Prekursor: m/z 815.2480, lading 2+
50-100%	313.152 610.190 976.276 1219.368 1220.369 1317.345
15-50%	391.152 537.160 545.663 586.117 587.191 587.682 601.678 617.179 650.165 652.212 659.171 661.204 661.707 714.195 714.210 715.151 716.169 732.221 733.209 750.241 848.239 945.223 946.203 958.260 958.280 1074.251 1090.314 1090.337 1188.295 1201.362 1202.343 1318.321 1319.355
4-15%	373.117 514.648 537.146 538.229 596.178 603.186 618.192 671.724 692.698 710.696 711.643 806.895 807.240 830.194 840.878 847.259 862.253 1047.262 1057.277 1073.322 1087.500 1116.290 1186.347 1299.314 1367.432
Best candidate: GDMS[+79.9663]DEDDENEFF - almost certain
PTMs: phosphorylation on S4 | Molecular formula: C63H85N14O33PS | Theoretical neutral mass: 1628.4862 Da | Precursor mass error: -2.9 ppm | Explained intensity: 43% | Backbone bonds with an ion: 7 of 12 | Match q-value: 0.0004 | Protein's organism: Homo sapiens | Observed mass: 1628.481 Da
Peak identities:
y2: 313.152
b5: 586.117
b6: 715.151
b7: 830.194
b8: 945.223
b9: 1074.251
b10: 1188.295
b11: 1317.345
y4-H2O: 538.229
b4-H3PO4: 373.117
b6-H3PO4: 617.179
b7-H3PO4: 732.221
b9-H3PO4: 976.276
b10-H3PO4: 1090.337
b11-H3PO4: 1219.368
b11-H2O: 1299.314
b11-H3PO4 isotope: 1220.369

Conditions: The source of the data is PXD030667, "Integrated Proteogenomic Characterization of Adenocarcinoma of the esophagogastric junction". Sample: Homo sapiens. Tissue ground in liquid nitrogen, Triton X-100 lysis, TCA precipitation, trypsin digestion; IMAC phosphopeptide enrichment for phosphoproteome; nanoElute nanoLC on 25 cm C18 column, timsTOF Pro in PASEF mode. Digested with trypsin.